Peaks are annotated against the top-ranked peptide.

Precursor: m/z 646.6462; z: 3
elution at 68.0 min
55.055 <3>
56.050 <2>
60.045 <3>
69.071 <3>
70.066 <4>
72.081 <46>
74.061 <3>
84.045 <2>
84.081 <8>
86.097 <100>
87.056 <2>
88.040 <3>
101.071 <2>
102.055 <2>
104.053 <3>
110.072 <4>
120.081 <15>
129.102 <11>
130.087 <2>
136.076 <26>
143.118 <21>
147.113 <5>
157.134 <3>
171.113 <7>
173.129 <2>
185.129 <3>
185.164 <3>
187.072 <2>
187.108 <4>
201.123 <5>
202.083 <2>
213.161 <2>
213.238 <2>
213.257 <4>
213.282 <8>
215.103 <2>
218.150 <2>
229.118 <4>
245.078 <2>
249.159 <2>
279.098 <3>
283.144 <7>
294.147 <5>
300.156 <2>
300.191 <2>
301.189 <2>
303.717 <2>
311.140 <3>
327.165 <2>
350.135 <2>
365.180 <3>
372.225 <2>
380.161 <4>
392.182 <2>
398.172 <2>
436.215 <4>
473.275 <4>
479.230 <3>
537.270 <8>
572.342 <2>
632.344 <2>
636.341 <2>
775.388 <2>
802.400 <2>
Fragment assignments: y1 = 147.113 | y1^2+ = 74.061 | y2 = 294.147 | y3 = 365.180 | y4 = 436.215 | y5 = 537.270 | y6 = 636.341 | b2 = 311.140 | b3 = 398.172 | y1-18 = 129.102 | y1-17 = 130.087 | y3-64 = 301.189 | y4-64 = 372.225 | y5-64 = 473.275 | y6-64 = 572.342 | y8-64 = 802.400 | b3-18 = 380.161 | b4-18 = 479.230 | a2 = 283.144 | AI-28 internal = 157.134 | VT-28 internal = 173.129 | AI internal = 185.129 | VI-28 internal = 185.164 | DA internal = 187.072 | SV internal = 187.108 | VT internal = 201.123 | VI internal = 213.161 | DV internal = 215.103 | ID internal = 229.118 | YD internal = 279.098 | DAI internal = 300.156 | SVI internal = 300.191 | YDA internal = 350.135 | IYD internal = 392.182 | immonium S = 60.045 | immonium V = 72.081 | immonium K-17 = 84.081 | immonium L/I = 86.097 | immonium D = 88.040 | immonium M = 104.053 | immonium F = 120.081 | immonium Y = 136.076
Leading candidate: FYSVIYDAIDDVTAAM(ox)K, confident, 99%
Error: +2.0 ppm; Explained intensity: 80%; Cleavages seen: 8 of 16; Source protein: Translation initiation factor IF-2 (infB, A0ABM9MM95); Position in protein: 700-716; Taxon: Fructobacillus tropaeoli; Neutral mass: 1936.917 Da

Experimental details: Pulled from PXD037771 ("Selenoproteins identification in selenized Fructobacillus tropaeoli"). The sample material stems from Fructobacillus tropaeoli. Enzymatic digestion was performed using trypsin. Acquisition: HCD on Q Exactive HF.